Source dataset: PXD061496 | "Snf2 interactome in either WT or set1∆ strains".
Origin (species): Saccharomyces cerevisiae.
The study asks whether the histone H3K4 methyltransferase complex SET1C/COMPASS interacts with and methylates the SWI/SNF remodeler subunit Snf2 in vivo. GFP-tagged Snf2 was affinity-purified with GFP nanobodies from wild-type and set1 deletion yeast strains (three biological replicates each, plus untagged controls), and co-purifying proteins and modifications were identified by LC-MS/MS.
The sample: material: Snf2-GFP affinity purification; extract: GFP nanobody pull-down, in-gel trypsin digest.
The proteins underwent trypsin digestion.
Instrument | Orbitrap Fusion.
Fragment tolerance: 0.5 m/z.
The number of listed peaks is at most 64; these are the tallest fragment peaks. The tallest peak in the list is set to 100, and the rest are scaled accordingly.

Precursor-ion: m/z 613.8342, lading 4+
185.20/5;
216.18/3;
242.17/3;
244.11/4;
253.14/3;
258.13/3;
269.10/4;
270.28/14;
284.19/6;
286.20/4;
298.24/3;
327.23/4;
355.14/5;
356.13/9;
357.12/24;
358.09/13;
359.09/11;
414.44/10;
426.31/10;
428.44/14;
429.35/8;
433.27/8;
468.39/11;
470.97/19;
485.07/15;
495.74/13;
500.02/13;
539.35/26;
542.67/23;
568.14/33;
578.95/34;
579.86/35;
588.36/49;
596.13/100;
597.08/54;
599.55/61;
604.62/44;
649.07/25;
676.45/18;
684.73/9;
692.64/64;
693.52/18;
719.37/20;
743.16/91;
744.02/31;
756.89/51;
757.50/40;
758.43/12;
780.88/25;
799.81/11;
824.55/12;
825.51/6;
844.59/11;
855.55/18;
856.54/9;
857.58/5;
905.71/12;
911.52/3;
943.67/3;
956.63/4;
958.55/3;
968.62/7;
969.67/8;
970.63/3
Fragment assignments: 599.55: y10++, 649.07: y11++, 692.64: y12++, 743.16: y13++, 495.74: y13+++, 799.81: y14++, 956.63: y16++, 756.89: y19+++, 185.20: b2+, 298.24: b3+, 426.31: b4+, 855.55: b7+, 428.44: b7++, 968.62: b8+, 485.07: b8++, 578.95: b10++, 684.73: b12++, 286.20: y2-NH3+, 270.28: a3+, 719.37: y18+++ or b13-H2O++, 856.54: b7+ 13C
Best candidate: IALQDKE[+57.0215]ITSVLSNLHESNKR (40%) / IALQDK[+57.0215]EITSVLSNLHESNKR (20%) / IALQD[+57.0215]KEITSVLSNLHESNKR (15%)
The site of the modification is ambiguous.
Measured neutral mass: 2451.308 Da